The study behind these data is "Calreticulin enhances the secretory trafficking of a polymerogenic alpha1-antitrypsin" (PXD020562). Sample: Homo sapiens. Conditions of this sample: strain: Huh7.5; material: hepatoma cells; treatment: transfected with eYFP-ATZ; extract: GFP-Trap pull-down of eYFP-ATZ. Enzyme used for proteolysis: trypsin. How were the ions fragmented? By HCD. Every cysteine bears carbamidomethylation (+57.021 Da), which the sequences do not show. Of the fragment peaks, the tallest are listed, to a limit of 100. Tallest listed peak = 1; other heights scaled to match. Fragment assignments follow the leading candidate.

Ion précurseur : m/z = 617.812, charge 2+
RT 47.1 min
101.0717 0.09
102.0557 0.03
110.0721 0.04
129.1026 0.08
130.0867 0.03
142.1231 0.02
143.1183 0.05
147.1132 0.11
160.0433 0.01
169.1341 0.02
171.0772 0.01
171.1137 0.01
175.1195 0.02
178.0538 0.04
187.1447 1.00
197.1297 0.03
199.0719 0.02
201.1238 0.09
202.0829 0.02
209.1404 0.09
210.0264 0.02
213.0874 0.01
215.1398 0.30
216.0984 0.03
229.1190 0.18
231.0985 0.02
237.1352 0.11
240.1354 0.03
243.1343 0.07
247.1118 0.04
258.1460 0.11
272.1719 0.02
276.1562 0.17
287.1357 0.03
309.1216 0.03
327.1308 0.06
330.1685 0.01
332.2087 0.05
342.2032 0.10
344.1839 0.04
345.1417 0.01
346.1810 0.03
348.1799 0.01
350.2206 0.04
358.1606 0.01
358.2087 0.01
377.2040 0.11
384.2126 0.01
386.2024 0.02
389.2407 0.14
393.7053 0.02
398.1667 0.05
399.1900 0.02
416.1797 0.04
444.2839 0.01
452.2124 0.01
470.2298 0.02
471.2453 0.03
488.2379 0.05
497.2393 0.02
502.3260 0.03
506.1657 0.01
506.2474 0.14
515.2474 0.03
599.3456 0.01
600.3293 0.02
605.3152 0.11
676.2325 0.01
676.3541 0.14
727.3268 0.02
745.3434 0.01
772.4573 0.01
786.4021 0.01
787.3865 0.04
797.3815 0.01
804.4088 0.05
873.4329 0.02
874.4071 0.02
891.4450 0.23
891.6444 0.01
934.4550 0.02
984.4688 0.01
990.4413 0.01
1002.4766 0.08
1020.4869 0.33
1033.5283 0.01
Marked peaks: 101.0717 is immonium Q; 102.0557 is immonium E; 129.1026 is y1-H2O; 130.0867 is y1-NH3; 143.1183 is int(AV-CO); 147.1132 is y1; 171.1137 is int(AV); 187.1447 is a2; 197.1297 is b2-H2O; 201.1238 is int(VE-CO); 213.0874 is int(ET-H2O); 215.1398 is b2; 216.0984 is int(SQ); 229.1190 is int(VE); 231.0985 is int(ET); 243.1343 is int(LE); 258.1460 is y2-H2O; 276.1562 is y2; 287.1357 is int(SQA); 327.1308 is int(ESQ-H2O); 330.1685 is y6-NH3²⁺; 344.1839 is b3; 345.1417 is int(ESQ); 377.2040 is y3; 386.2024 is int(SQAV); 393.7053 is y7-H2O²⁺; 416.1797 is int(ESQA); 488.2379 is y4-H2O; 506.2474 is y4; 605.3152 is y5; 676.3541 is y6; 786.4021 is y7-H2O; 787.3865 is y7-NH3; 804.4088 is y7; 873.4329 is y8-H2O; 891.4450 is y8; 1002.4766 is y9-H2O; 1020.4869 is y9
Matches:
- TLESQAVETEK (0.99)
Chemical formula: C51H87N13O22
Monoisotopic mass: 1233.6089 Da
Bonds covered: 9 of 10
From protein: Notchless protein homolog 1 (NLE1, Q9NVX2)
Organism: Homo sapiens
Order taken from the database: T1-L2